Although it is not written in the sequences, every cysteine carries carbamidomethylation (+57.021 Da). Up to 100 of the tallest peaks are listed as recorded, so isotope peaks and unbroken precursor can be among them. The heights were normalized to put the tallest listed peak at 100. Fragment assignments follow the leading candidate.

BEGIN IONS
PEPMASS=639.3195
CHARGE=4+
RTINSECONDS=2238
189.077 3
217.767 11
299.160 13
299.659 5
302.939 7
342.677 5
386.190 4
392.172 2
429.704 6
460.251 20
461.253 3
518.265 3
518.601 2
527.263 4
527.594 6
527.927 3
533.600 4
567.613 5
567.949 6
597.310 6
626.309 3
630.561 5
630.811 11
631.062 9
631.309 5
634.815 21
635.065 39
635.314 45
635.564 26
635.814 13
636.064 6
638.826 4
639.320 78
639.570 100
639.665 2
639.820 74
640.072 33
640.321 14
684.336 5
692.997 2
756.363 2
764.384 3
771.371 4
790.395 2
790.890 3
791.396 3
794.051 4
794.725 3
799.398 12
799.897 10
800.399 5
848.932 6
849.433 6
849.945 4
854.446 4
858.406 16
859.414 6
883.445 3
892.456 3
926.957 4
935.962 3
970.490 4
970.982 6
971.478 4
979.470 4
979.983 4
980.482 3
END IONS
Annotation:
  460.251 y4
  597.310 y5 +H
  299.160 y5++
  684.336 y6 +S
  342.677 y6++
  771.371 y7 +S
  386.190 y7++
  858.406 y8 +S
  429.704 y8++
  567.613 y15+++
  854.446 b7
  799.398 b13++
  848.932 b14++ +V
  892.456 b15++ +S
  935.962 b16++ +S
  979.470 b17++ +S
  794.051 b21+++
  790.395 b13-H2O++
  790.890 b13-NH3++
  883.445 b15-H2O++
  926.957 b16-H2O++
  634.815 prec-H2O++++
  635.065 prec-NH3++++
  639.320 prec++++
  299.659 y5++ iso1
  461.253 y4 iso1
  567.949 y15+++ iso1
  635.314 prec-NH3++++ iso1
  635.564 prec-NH3++++ iso2
  635.814 prec-NH3++++ iso3
  639.570 prec++++ iso1
  639.820 prec++++ iso2
  640.072 prec++++ iso3
  791.396 b13-NH3++ iso1
  799.897 b13++ iso1
  800.399 b13++ iso2
  849.433 b14++ iso1
  859.414 y8 iso1
Top candidate: QKQRPSEERICNAVSSSHGLDR (90%)
Modifications: only the fixed ones; Mass error: +0.9 ppm; Explained intensity: 81%; Bonds covered: 8 of 21; Organism: Homo sapiens; Order not shown by the fragments: Q1-E7, E8-A13, G19-D21

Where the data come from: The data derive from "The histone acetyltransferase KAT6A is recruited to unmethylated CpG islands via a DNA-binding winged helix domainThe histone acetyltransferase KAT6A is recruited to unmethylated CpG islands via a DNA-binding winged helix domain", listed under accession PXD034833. Organism of origin: Homo sapiens. Sample details: strain: HEK293; material: cells; extract: FLAG immunoprecipitation. Protease used: trypsin. Instrument used: Q Exactive HF. Fragmentation used: HCD.